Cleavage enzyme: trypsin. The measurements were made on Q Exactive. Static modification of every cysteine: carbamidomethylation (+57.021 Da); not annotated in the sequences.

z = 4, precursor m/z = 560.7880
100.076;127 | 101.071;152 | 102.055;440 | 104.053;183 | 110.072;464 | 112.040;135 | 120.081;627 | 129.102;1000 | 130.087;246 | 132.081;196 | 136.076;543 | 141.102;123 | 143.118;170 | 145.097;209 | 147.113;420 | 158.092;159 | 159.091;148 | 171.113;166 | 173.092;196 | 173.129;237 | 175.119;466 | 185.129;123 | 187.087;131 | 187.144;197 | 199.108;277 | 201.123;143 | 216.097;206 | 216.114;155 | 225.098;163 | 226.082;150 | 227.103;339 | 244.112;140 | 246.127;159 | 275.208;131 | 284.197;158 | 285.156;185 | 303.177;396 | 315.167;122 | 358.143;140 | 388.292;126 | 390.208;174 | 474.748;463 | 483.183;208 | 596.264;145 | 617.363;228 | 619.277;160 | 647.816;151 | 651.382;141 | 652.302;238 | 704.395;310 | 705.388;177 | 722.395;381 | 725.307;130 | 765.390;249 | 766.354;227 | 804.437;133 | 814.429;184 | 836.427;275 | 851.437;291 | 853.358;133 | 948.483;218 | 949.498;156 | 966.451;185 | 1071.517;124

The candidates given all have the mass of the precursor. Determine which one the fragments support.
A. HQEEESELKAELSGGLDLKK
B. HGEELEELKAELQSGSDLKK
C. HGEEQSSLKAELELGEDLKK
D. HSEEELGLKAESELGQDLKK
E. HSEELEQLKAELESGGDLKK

The answer is HSEELEQLKAELESGGDLKK, option E.

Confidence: confident, 99%
Peak identities: y1 147.11, y2 275.21, y3 388.29, y6 617.36, y7 704.40, b2 225.10, b4 483.18, b5 596.26, b6 725.31, b7 853.36, b8 966.45, b11^2+ 647.82, y1-H2O 129.10, y1-NH3 130.09, y15-NH3^2+ 814.43, imm(Q) 101.07, imm(E) 102.06, imm(H) 110.07